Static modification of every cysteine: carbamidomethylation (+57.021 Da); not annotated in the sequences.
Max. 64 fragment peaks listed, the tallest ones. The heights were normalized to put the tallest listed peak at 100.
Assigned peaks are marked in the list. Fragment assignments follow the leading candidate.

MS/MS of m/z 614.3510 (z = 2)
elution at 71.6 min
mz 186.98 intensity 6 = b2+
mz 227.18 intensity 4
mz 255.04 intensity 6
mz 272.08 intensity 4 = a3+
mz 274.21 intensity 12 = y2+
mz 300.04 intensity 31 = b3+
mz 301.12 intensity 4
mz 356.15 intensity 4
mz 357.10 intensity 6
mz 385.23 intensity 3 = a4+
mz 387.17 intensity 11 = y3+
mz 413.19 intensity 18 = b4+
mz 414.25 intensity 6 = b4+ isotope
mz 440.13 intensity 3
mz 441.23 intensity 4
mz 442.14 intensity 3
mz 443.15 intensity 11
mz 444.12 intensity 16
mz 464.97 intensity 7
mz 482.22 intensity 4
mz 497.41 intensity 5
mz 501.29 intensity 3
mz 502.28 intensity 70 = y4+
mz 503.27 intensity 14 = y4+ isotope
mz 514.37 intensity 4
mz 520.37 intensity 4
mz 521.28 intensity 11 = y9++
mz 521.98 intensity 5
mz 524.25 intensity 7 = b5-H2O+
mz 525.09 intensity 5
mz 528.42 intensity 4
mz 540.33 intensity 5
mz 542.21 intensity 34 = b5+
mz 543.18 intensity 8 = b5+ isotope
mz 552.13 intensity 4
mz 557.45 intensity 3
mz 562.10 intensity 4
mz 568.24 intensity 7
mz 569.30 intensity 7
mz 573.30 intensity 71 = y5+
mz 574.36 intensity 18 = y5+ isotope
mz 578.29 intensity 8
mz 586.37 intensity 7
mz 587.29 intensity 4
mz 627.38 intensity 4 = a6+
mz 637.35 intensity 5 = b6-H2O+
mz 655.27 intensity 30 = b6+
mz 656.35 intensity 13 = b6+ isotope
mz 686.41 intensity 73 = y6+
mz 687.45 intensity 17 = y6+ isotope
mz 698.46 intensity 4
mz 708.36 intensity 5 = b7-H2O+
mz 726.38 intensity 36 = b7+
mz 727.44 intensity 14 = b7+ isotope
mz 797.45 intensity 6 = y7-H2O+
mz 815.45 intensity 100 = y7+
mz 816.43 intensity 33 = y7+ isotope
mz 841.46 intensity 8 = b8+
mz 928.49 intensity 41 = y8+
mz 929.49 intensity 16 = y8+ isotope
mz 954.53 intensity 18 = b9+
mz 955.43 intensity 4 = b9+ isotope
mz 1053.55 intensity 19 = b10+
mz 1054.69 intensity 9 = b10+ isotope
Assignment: DALLELADIVR 0.99
Modifications: none
Monoisotopic mass: 1226.6871 Da
Mass error: +0.3 ppm
Matched intensity: 83%
Cleavages seen: 9 of 10
Protein: Kinetoplast DNA-associated protein (TCDM_06077, V5BCP2)
Location: 123-133
Taxon: Trypanosoma cruzi
Precursor neutral mass: 1226.687 Da
Stretches of unproven order: D1-A2

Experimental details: Sample organism: Trypanosoma cruzi Dm28c. The sample: strain: Dm28c; genotype: wild type. Digestion protease: trypsin. Spectra were acquired on LTQ Orbitrap XL ETD. Expect fragment mass errors of up to 0.5 m/z.